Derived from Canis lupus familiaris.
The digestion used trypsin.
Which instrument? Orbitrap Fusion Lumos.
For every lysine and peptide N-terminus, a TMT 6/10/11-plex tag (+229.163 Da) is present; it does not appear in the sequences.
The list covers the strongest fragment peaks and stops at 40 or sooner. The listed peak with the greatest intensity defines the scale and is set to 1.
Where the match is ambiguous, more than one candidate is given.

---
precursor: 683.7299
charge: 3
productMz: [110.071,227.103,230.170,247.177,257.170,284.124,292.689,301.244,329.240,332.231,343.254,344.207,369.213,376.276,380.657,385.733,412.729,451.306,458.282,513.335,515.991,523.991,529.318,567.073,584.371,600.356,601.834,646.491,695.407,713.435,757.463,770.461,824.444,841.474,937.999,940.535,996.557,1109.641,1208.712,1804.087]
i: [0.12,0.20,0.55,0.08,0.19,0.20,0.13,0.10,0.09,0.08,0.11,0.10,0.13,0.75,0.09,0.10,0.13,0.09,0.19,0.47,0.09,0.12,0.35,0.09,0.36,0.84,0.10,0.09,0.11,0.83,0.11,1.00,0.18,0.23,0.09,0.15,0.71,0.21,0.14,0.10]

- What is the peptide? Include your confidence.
  1. VEAALGPELVQEAHK - very high, 99%

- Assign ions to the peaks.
  - b6, 770.461
- b4, 600.356
- b5, 713.435
- y1, 376.276
- b8, 996.557
- cleaved tag, 230.170
- y2, 513.335
- y3, 584.371
- b3, 529.318
- y5, 841.474
- b9, 1109.641
- int PE, 227.103
- int GPE, 284.124
- y2++, 257.170
- b2, 458.282
- y5-NH3, 824.444
- y6, 940.535
- b10, 1208.712
- y5-NH3++, 412.729
- y3++, 292.689
- immonium H, 110.071
- y4-H2O, 695.407
- a1, 301.244
- b1, 329.240